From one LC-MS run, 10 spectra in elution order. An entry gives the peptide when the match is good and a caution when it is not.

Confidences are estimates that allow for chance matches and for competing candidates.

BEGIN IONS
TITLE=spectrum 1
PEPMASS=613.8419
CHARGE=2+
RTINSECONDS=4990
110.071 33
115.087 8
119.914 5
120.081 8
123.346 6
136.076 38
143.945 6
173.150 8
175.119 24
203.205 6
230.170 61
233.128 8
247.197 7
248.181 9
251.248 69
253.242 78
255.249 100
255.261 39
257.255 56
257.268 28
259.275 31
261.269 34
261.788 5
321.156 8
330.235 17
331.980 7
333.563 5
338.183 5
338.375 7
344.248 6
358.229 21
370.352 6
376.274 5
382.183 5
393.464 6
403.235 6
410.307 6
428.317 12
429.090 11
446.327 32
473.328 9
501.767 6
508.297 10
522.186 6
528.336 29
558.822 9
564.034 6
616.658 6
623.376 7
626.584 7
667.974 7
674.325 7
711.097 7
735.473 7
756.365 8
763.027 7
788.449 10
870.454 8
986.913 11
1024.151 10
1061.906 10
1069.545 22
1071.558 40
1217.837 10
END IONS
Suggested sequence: [TMT6plex]-QIGPYTYR
Probability: 90%
Other possibilities: nothing close
Modified residues: a TMT 6/10/11-plex tag on the N-terminus; Measured neutral mass: 1225.669 Da
Assigned peaks: {"136.08": "imm. Y", "175.12": "y1", "230.17": "intact tag", "321.16": "y2-NH3", "330.24": "a1", "338.18": "y2", "358.23": "b1", "528.34": "b3", "756.37": "y6", "788.45": "b5"}

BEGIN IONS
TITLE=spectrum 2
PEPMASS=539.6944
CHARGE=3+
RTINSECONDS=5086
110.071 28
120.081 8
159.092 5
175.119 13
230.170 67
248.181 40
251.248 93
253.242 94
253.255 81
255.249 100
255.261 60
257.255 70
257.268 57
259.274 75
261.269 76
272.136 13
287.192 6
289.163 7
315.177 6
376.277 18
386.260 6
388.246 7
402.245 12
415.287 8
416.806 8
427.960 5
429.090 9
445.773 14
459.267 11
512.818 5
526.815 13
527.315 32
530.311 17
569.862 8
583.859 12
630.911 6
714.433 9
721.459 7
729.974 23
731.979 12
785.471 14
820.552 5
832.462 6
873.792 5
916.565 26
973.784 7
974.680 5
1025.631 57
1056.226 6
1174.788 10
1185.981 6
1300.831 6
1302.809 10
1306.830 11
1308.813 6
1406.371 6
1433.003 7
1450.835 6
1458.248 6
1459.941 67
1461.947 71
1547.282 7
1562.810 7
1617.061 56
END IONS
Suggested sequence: [TMT6plex]-GGVSLAAVK[TMT6plex]K[TMT6plex]
Probability: 90%
Other possibilities: nothing close
Modified residues: a TMT 6/10/11-plex tag on the N-terminus, a TMT 6/10/11-plex tag on K9 and a TMT 6/10/11-plex tag on K10; Species: Cyprinodon variegatus; Measured neutral mass: 1616.061 Da
Assigned peaks: {"230.17": "intact tag", "287.19": "b1", "376.28": "y1", "415.29": "a3", "416.81": "y3++", "530.31": "b4", "714.43": "b6", "785.47": "b7", "974.68": "y5", "1174.79": "y7", "1617.06": "precursor"}

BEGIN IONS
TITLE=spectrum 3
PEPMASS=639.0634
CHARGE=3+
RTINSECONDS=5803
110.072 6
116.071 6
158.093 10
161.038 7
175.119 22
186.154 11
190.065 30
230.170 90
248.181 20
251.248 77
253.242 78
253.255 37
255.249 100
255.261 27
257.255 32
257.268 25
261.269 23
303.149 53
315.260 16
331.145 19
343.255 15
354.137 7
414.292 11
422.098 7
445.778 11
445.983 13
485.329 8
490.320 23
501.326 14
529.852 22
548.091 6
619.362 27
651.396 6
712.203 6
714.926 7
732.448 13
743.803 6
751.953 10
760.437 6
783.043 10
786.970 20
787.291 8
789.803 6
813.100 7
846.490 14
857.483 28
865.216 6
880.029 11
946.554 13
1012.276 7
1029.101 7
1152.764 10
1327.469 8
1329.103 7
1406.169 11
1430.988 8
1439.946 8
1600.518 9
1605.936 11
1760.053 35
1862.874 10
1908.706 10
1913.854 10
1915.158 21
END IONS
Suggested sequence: [TMT6plex]-IASISK[TMT6plex]PLTSAAAAR
Probability: 90%
Other possibilities: nothing close
Modified residues: a TMT 6/10/11-plex tag on the N-terminus and a TMT 6/10/11-plex tag on K6; Species: Cyprinodon variegatus; Measured neutral mass: 1914.168 Da
Assigned peaks: {"158.09": "y1-NH3", "175.12": "y1", "230.17": "intact tag", "315.26": "a1", "343.26": "b1", "414.29": "b2", "501.33": "b3", "529.85": "b6++", "651.40": "y11++", "760.44": "y8", "786.97": "y14++", "857.48": "y9"}

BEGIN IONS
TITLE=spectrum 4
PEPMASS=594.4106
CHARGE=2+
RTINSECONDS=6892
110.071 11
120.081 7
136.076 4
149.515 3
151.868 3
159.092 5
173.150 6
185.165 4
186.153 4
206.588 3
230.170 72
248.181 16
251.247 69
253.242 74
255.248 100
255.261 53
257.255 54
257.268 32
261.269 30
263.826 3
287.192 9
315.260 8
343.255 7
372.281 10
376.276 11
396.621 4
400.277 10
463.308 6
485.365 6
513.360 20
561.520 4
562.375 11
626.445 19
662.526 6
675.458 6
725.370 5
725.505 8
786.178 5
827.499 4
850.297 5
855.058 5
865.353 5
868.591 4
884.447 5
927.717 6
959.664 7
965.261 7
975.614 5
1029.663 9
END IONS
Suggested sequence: [TMT6plex]-GLLIVSK[TMT6plex]
Probability: 75%
Other possibilities: [TMT6plex]-AVLLVSK[TMT6plex] - 20%
Measured neutral mass: 1186.807 Da
Assigned peaks under the best match: {"230.17": "intact tag", "287.19": "b1", "372.28": "a2", "376.28": "y1", "400.28": "b2", "463.31": "y2", "485.37": "a3", "513.36": "b3", "562.38": "y3", "626.45": "b4", "675.46": "y4", "725.51": "b5"}

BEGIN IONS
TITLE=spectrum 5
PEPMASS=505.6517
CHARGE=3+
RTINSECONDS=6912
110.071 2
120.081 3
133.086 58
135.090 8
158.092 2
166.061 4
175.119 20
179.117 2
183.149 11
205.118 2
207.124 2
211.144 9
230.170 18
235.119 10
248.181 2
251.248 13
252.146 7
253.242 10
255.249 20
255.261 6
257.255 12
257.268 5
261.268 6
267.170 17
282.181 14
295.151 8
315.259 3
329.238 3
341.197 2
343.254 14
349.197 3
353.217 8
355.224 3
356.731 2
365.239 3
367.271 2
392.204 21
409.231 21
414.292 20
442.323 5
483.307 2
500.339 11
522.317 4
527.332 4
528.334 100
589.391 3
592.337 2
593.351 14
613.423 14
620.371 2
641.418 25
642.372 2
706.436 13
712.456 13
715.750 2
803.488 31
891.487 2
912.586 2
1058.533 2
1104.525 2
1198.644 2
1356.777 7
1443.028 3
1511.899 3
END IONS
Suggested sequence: [TMT6plex]-LANIAPLAIPHR
Probability: 99%
Other possibilities: nothing close
Modified residues: a TMT 6/10/11-plex tag on the N-terminus; Species: Cyprinodon variegatus; Measured neutral mass: 1513.933 Da
Assigned peaks: {"110.07": "imm. H", "158.09": "y1-NH3", "175.12": "y1", "183.15": "PL-CO internal", "205.12": "y3++", "207.12": "PH-CO internal", "211.14": "PL internal", "230.17": "intact tag", "235.12": "PH internal", "282.18": "IAP internal", "295.15": "y2-NH3", "315.26": "a1", "343.25": "b1", "353.22": "APLA internal", "392.20": "y3-NH3", "409.23": "y3", "414.29": "b2", "500.34": "a3", "522.32": "y4", "528.33": "b3", "593.35": "y5", "613.42": "a4", "641.42": "b4", "706.44": "y6", "712.46": "b5", "803.49": "y7"}

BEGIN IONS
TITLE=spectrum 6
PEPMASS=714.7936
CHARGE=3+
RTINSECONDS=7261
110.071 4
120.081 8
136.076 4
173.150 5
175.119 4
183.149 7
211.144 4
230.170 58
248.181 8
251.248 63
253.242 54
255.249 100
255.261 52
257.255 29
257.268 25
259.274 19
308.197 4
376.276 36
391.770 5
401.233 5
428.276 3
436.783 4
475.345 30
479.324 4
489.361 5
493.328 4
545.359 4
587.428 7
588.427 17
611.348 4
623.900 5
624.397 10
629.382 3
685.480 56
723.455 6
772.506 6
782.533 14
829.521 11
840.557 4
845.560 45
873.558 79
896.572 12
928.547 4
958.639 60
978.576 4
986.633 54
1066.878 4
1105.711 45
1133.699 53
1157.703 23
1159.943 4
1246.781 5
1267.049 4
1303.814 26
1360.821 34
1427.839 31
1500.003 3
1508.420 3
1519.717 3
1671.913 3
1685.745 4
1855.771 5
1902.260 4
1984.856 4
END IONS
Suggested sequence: [TMT6plex]-K[TMT6plex]QGTIFLGGPPLVK[TMT6plex]
Probability: 99%
Other possibilities: nothing close
Modified residues: a TMT 6/10/11-plex tag on the N-terminus, a TMT 6/10/11-plex tag on K1 and a TMT 6/10/11-plex tag on K14; Species: Cyprinodon variegatus; Measured neutral mass: 2141.359 Da
Assigned peaks: {"120.08": "imm. F", "230.17": "intact tag", "308.20": "PPL internal", "376.28": "y1", "391.77": "y5++", "428.28": "b4-H2O++", "475.35": "y2", "587.43": "b1", "588.43": "y3", "623.90": "b7++", "685.48": "y4", "772.51": "b3", "782.53": "y5", "845.56": "a4", "873.56": "b4", "896.57": "y7", "958.64": "a5", "986.63": "b5", "1105.71": "a6", "1133.70": "b6", "1246.78": "b7", "1303.81": "b8", "1360.82": "b9"}

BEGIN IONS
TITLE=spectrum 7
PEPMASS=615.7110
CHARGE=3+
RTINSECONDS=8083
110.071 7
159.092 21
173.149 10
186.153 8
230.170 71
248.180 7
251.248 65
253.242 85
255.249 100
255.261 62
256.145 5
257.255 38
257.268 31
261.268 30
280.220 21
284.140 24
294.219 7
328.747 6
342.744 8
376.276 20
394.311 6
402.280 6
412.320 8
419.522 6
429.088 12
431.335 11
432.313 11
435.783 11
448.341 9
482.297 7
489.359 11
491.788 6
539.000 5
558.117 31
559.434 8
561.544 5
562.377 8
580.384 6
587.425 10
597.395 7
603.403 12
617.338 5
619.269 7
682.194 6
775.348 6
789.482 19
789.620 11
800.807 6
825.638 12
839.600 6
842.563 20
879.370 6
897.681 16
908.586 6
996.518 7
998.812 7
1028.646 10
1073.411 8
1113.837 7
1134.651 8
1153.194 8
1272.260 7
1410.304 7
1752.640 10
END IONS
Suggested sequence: [TMT6plex]-K[TMT6plex]PWWWNLK[TMT6plex]
Probability: 90%
Other possibilities: nothing close
Modified residues: a TMT 6/10/11-plex tag on the N-terminus, a TMT 6/10/11-plex tag on K1 and a TMT 6/10/11-plex tag on K8; Species: Cyprinodon variegatus; Measured neutral mass: 1844.111 Da
Assigned peaks: {"159.09": "imm. W", "230.17": "intact tag", "294.22": "b1++", "342.74": "b2++", "376.28": "y1", "435.78": "b3++", "489.36": "y2", "559.43": "a1", "587.43": "b1", "603.40": "y3", "789.48": "y4", "842.56": "a3"}

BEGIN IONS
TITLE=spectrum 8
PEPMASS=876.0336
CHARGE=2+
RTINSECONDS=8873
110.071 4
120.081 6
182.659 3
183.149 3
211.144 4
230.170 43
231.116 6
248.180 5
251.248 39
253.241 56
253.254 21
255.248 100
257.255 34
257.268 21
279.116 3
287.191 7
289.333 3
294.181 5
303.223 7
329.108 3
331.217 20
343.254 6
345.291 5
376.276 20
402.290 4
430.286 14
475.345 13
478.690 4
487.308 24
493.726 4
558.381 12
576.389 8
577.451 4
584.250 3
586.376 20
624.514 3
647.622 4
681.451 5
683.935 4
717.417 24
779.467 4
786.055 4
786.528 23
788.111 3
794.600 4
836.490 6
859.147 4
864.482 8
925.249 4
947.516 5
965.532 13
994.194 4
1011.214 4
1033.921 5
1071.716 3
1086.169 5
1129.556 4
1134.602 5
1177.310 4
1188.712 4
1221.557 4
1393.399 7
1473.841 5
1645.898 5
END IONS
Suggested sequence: [TMT6plex]-TVGVMFTPLTVK[TMT6plex]
Probability: 99%
Other possibilities: nothing close
Modified residues: a TMT 6/10/11-plex tag on the N-terminus and a TMT 6/10/11-plex tag on K12; Species: Cyprinodon variegatus; Measured neutral mass: 1750.053 Da
Assigned peaks: {"120.08": "imm. F", "230.17": "intact tag", "303.22": "a1", "331.22": "b1", "376.28": "y1", "402.29": "a2", "430.29": "b2", "475.35": "y2", "487.31": "b3", "558.38": "y3-H2O", "576.39": "y3", "586.38": "b4", "717.42": "b5", "786.53": "y5", "836.49": "a6", "864.48": "b6", "947.52": "b7-H2O", "965.53": "b7"}

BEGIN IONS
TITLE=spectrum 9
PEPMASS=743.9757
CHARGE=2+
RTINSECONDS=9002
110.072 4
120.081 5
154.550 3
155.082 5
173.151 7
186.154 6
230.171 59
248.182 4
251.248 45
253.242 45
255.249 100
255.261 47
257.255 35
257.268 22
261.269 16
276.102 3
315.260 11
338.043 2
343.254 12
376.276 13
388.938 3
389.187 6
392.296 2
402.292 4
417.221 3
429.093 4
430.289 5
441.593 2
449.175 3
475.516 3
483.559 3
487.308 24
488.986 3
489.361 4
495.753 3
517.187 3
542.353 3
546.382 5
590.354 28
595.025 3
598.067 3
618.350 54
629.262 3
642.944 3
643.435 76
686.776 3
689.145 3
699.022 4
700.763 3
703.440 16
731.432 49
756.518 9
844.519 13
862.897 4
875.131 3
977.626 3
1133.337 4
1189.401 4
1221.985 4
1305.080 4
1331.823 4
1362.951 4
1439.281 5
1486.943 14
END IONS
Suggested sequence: [TMT6plex]-LSGMIIPGLK[TMT6plex]
Probability: 99%
Other possibilities: nothing close
Modified residues: a TMT 6/10/11-plex tag on the N-terminus and a TMT 6/10/11-plex tag on K10; Measured neutral mass: 1485.937 Da
Assigned peaks: {"230.17": "intact tag", "276.10": "SGM internal", "315.26": "a1", "343.25": "b1", "376.28": "y1", "389.19": "SGMI internal", "402.29": "a2", "430.29": "b2", "487.31": "b3", "489.36": "y2", "546.38": "y3", "590.35": "a4", "618.35": "b4", "643.44": "y4", "703.44": "a5", "731.43": "b5", "756.52": "y5", "844.52": "b6", "1486.94": "precursor"}

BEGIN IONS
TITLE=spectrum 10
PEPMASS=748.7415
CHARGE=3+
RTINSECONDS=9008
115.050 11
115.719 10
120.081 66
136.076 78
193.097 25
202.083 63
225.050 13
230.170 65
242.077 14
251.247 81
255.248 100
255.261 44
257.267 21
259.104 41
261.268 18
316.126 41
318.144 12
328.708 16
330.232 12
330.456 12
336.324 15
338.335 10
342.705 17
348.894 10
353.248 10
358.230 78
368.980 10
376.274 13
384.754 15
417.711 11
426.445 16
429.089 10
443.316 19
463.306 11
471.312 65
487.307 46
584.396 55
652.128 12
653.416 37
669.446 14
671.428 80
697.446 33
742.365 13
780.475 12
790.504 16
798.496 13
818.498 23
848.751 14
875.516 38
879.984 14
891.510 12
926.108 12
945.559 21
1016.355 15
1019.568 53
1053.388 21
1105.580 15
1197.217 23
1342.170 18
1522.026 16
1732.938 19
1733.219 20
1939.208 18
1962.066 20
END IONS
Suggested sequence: [TMT6plex]-SIGPITFC[Carbamidomethyl]FTGTGNVSK[TMT6plex]
Probability: 90%
Other possibilities: nothing close
Modified residues: a TMT 6/10/11-plex tag on the N-terminus, carbamidomethylation on C8 and a TMT 6/10/11-plex tag on K17; Species: Cyprinodon variegatus; Measured neutral mass: 2243.203 Da
Assigned peaks: {"120.08": "imm. F", "230.17": "intact tag", "376.27": "y1", "463.31": "y2", "487.31": "b3", "669.45": "a5", "697.45": "b5", "780.48": "b6-H2O", "798.50": "b6", "891.51": "y7", "945.56": "b7", "1105.58": "b8"}

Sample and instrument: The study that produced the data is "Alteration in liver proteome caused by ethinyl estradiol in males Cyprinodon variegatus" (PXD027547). Sample: Cyprinodon variegatus. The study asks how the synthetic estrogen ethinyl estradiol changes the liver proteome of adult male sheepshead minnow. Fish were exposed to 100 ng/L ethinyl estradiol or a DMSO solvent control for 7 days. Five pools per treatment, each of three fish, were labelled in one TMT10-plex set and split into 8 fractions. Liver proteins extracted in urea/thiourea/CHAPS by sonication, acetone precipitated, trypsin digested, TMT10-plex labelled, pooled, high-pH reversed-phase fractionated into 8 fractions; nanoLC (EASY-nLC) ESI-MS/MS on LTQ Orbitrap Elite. Sample conditions: run type: fraction series; material: liver; sex: male; TMT mix: 5 ethinyl estradiol 100 ng/L pools and 5 solvent control (DMSO) pools; time: 7 days exposure. Proteins were proteolysed with trypsin. Analysis was carried out on LTQ Orbitrap Elite.